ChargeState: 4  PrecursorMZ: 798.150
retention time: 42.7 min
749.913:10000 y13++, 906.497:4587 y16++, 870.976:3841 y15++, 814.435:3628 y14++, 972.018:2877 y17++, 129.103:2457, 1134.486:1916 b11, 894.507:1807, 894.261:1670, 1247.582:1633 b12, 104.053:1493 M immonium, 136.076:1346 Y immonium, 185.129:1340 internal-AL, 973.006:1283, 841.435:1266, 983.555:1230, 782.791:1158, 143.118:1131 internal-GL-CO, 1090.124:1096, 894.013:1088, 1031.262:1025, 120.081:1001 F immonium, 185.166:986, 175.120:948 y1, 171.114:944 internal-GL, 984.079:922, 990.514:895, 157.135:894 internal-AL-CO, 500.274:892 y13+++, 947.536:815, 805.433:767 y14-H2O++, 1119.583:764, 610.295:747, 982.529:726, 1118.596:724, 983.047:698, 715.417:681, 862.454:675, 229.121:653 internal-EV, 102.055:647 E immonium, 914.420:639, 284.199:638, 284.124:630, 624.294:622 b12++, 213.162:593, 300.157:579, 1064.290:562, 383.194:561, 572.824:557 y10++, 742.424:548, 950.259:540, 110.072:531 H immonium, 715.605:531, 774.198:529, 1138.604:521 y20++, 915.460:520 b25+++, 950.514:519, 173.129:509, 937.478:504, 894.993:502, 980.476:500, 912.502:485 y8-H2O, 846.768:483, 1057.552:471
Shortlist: {"GGTEVHFGEYGLMALEPAWITSRQIEAAR": "90%"}
Theoretical neutral mass: 3188.5713 Da | Matched intensity: 57% | Bond coverage: 10 of 28 | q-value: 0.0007 | Neutral mass: 3188.571 Da | Order taken from the database: G1-E9, Y10-G11, P17-W19, I20-I25, E26-A28

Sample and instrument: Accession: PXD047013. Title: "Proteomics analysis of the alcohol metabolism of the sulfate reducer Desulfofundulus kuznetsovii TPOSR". Species of origin: Desulfofundulus sp. TPOSR. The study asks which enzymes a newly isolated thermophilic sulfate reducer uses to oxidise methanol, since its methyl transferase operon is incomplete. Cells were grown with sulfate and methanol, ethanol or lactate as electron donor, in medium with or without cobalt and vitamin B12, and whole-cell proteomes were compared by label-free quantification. Conditions of this sample: strain: TPOSR (DSM 110707); genome: GCF_011393055.1; material: cells; treatment: lactate (20 mM) as electron donor; time: mid-exponential phase. Proteins were digested with trypsin. Fragmentation was carried out by HCD, with Orbitrap Exploris 480 as the instrument.